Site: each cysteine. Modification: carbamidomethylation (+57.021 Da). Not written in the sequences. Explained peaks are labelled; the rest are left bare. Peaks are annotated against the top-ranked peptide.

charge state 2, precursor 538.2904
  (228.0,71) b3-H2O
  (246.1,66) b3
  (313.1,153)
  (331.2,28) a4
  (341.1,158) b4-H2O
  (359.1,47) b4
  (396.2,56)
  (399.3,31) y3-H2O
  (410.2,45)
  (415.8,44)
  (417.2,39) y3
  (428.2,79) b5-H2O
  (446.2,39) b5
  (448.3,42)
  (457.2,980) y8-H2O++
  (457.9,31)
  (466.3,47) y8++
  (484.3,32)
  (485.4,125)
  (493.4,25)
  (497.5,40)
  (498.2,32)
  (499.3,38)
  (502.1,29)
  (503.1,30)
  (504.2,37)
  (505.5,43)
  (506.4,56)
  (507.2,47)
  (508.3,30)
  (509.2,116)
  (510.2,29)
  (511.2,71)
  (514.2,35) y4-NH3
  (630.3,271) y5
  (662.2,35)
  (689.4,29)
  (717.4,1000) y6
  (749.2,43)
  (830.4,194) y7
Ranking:
#1 SGTISVNT[+27.9949]LR, probability 0.85
#2 another sequence or form, probability 0.15
Mods: formylation on T8 | Molecular formula: C44H78N14O17 | Calculated monoisotopic mass: 1074.5669 Da | Mass error: -0.6 ppm | Bonds covered: 5 of 9 | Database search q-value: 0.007 | Neutral mass: 1074.566 Da | Residues whose order the peaks leave open: S1-G2, V6-N7, T8-R10

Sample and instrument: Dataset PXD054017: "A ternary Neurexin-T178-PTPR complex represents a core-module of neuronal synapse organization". Organisms in this study: Mus musculus and Rattus norvegicus. Sample details: material: brain membrane fraction; treatment: affinity purification with anti-NXPH3; method: Orbitrap Elite, CID top10. The enzyme used for digestion was trypsin. These are CID spectra. The fragment scans are low resolution (about ±0.5 m/z).